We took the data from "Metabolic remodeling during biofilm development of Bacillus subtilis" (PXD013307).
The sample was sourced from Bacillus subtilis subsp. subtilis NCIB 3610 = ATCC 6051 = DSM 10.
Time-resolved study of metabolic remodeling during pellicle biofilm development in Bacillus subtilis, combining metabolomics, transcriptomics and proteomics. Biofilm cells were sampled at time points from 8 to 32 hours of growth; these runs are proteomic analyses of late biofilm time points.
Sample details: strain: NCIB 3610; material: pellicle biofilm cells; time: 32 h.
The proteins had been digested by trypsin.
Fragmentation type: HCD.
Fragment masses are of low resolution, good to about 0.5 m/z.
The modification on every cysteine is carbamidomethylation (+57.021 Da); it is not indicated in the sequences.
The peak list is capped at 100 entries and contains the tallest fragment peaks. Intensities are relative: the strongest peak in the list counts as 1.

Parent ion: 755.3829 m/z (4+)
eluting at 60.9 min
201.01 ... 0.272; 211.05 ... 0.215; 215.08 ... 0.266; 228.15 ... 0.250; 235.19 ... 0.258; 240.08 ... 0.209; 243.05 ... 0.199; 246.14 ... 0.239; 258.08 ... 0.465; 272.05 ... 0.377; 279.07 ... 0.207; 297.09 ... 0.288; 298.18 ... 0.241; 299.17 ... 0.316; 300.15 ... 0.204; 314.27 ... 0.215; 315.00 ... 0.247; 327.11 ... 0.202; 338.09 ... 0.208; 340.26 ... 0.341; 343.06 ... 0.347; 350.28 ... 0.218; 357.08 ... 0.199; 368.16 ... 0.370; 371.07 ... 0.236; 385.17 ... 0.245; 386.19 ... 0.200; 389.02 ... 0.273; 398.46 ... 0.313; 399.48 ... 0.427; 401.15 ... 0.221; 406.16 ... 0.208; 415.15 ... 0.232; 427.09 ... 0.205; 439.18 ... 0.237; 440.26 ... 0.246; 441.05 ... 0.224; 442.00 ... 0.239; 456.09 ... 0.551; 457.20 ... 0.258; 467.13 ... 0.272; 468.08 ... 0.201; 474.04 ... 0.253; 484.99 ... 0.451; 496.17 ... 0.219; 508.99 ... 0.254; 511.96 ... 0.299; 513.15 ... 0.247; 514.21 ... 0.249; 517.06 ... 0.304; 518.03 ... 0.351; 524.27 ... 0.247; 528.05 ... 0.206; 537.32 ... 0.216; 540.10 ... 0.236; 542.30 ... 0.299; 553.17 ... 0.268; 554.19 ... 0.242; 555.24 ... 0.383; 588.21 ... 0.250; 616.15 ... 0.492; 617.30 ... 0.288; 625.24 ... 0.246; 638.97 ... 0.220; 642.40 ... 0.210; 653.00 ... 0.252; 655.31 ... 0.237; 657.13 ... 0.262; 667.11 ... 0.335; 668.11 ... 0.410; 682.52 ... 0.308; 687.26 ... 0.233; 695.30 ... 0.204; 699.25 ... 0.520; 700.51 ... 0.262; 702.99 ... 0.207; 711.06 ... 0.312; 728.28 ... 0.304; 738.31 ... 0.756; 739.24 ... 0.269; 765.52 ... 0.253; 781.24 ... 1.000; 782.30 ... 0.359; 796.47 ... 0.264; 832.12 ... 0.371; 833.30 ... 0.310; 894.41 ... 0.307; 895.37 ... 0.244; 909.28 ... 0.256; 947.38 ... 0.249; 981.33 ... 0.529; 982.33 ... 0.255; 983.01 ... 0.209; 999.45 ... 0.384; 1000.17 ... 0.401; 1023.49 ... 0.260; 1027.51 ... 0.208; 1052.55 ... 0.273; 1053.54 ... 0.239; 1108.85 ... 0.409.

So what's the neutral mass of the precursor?
Neutral mass: 3017.502 Da; formula: (m/z − 1.00728) × 4.

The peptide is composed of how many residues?
Peptide length = 28 residues.

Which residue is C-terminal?
R, arginine.

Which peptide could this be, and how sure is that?
SVAGAVVDPLLPCMQVSELASLNNNTYR (0.99)

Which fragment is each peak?
781.24  y6
981.33  y8
699.25  b8
258.08  b3
999.45  y17 2+
782.30  y6 M+1
667.11  y5
894.41  y7
297.09  b4-H2O
467.13  b6-H2O
553.17  y4
982.33  y8 M+1
315.00  b4
439.18  y3
338.09  y2

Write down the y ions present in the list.
y2, y3, y4, y5, y6, y7, y8 and y17.

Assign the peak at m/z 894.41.
The m/z 894.41 peak is y7, meaning the last 7 residues (LNNNTYR), charge 1+.

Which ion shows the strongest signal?
Ion: y6. m/z: 781.24. Corresponds to the last 6 residues (NNNTYR), charge 1+.